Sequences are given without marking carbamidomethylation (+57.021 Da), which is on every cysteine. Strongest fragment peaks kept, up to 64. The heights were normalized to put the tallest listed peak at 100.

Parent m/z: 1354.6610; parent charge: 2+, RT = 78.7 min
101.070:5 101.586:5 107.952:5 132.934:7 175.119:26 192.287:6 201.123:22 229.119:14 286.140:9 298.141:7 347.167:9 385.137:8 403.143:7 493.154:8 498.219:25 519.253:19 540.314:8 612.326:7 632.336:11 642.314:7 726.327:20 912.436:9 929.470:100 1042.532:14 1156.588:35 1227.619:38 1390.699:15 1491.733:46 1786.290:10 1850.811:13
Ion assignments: 175.119 (y1), 201.123 (a2), 229.119 (b2), 286.140 (int(IGD)), 298.141 (int(PAE)), 347.167 (y3), 403.143 (int(GDET)), 519.253 (y5), 632.336 (y6), 726.327 (b7-H2O), 912.436 (y9-NH3), 929.470 (y9), 1042.532 (y10), 1156.588 (y11), 1227.619 (y12), 1390.699 (y13), 1491.733 (y14)
Candidate: DIIGDETICSITYANLPAELTAGDR (0.90)
Modifications: only the fixed ones
Matched intensity: 78%
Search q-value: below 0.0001
Observed mass: 2707.307 Da
Order not fixed by the main ion series: D1-I2, I3-I11, P17-E19, T21-A22, G23-D24

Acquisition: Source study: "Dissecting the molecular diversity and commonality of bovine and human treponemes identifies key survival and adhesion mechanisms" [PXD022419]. Conditions of this sample: material: cell pellet. Protease used: trypsin. Acquisition was done on Q Exactive.